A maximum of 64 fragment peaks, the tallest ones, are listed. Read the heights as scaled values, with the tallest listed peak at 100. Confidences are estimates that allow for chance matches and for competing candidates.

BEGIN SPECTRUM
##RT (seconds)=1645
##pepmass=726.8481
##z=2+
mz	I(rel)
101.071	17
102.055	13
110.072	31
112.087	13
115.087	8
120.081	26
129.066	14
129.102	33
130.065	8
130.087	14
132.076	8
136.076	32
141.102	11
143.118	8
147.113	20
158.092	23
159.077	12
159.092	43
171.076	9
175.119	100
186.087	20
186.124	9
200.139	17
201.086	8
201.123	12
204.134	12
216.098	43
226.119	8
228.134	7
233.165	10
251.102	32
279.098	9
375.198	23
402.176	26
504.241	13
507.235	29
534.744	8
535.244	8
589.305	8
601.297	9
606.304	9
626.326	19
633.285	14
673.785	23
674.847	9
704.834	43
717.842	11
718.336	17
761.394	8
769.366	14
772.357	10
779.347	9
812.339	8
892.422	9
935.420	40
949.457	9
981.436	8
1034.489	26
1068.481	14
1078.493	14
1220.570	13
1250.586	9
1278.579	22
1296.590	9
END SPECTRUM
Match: TNWVYREEAER
Probability: 99%
Modifications: none
Elemental formula: C63H93N19O21
Calculated monoisotopic mass: 1451.6793 Da
Matched intensity: 47%
Bonds covered: 6 of 10
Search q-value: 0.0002
Organism: Mus musculus
Precursor neutral mass: 1451.682 Da
Order not fixed by the main ion series: T1-N2, V4-R6, A9-E10
Assigned peaks:
102.055: immonium E
112.087: immonium R-NH3
136.076: immonium Y
158.092: y1-NH3
159.092: immonium W
175.119: y1
201.086: internal EA
216.098: b2
375.198: y3
402.176: b3
504.241: y4
633.285: y5
717.842: parent-H2O 2+
718.336: parent-NH3 2+
772.357: y6-NH3
935.420: y7-NH3
949.457: b7
1034.489: y8-NH3
1078.493: b8
1220.570: y9-NH3
1250.586: a10
1278.579: b10

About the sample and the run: The study's record names Homo sapiens and Mus musculus. Sample conditions: strain: 4T1 (breast cancer cell line); material: exosomes from cell culture supernatant; extract: sequential ultracentrifugation, tryptic digest. Digestion was done with trypsin. Fragmentation used: HCD.